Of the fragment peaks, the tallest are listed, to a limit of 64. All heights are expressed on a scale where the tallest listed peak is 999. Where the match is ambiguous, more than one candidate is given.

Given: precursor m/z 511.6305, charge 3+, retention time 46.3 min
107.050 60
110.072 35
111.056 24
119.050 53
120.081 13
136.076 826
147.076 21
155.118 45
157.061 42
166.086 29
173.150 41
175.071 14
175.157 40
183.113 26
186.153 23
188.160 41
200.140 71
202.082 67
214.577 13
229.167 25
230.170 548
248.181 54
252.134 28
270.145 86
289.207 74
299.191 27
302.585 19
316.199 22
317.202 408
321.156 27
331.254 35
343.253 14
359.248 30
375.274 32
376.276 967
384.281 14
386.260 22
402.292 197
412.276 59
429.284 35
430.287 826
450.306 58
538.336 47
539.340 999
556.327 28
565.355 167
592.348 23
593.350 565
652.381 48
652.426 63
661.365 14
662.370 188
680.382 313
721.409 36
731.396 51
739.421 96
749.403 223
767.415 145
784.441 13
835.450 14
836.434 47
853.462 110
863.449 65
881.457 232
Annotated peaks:
| m/z | ion |
|---|---|
| 539.340 | y2 |
| 376.276 | y1 |
| 136.076 | Imm-Y |
| 430.287 | b2 |
| 593.350 | b3 |
| 230.170 | intact tag |
| 317.202 | b1 |
| 680.382 | b4 |
| 881.457 | b6 |
| 749.403 | b5-H2O |
| 402.292 | a2 |
| 662.370 | b4-H2O |
| 565.355 | a3 |
| 767.415 | b5 |
| 853.462 | a6 |
| 739.421 | a5 |
| 289.207 | a1 |
| 202.082 | int(SN) |
| 863.449 | b6-H2O |
| 652.426 | y3 |
| 412.276 | b2-H2O |
| 157.061 | int(SS-H2O) |
| 359.248 | y1-NH3 |
| 147.076 | int(SS-CO) |
| 175.071 | int(SS) |
Interpretation: (tmt)-SLYSSNIYK(tmt)
ID confidence: 0.99
Close rivals: n/a
PTMs: a TMT 6/10/11-plex tag on the N-terminus and a TMT 6/10/11-plex tag on K9
Formula: C65[13C]8H115N13[15N]2O20
Monoisotopic mass: 1531.8652 Da
Mass error: +2.9 ppm
Matched intensity: 84%
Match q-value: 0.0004
Source protein: Nebulin (Neb, A0A571BF58)
Residues: 5421-5429
Measured neutral mass: 1531.870 Da

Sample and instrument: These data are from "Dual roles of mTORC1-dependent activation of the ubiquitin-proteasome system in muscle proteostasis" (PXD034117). The specimen is from Mus musculus. Proteomics of mouse muscle with chronic mTORC1 stimulation through muscle-specific Tsc1 deletion, with or without PKB/Akt stimulation, compared with controls. The study tests how mTORC1 drives ubiquitin-proteasome system stimulation and muscle atrophy. The digest was prepared with trypsin. Instrument = Q Exactive HF.